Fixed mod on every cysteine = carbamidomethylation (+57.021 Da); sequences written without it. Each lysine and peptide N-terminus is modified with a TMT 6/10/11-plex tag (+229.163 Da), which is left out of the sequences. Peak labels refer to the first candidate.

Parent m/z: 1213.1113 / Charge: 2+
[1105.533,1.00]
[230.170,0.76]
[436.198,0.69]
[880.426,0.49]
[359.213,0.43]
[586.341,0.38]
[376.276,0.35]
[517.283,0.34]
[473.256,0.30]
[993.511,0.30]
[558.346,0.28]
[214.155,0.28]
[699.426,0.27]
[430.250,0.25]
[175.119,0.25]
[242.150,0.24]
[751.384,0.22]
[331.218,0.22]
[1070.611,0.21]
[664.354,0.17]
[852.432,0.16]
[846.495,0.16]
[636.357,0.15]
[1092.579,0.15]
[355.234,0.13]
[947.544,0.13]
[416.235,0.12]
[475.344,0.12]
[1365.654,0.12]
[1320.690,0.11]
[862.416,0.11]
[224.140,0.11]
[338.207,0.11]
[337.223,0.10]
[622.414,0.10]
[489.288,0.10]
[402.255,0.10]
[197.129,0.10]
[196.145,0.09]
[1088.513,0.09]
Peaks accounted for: 1105.533 (y10+) | 230.170 (intact tag) | 436.198 (y3+) | 880.426 (b6+) | 359.213 (b1+) | 517.283 (b3+) | 993.511 (b7+) | 430.250 (b2+) | 175.119 (y1+) | 751.384 (b5+) | 331.218 (a1+) | 664.354 (b4+) | 852.432 (a6+) | 636.357 (a4+) | 1092.579 (b8+) | 1320.690 (b10+) | 862.416 (b6-H2O+) | 489.288 (a3+) | 402.255 (a2+) | 1088.513 (y10-NH3+)
Best match: EASFSELVLDPGTSVIDTCR (prob. 99%)
Elemental formula: C101[13C]4H170N25[15N]O37S
Theoretical neutral mass: 2424.2045 Da
Precursor error: +1.4 ppm
Matched intensity: 62%
Bond coverage: 11 of 19
Species: Mus musculus
Order not fixed by the main ion series: L9-D10, P11-D17, T18-C19

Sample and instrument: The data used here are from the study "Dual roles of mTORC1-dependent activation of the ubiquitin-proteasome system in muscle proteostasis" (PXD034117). Material from Mus musculus was analysed. The sample: material: skeletal muscle. Digested with trypsin. Source instrument: Q Exactive HF.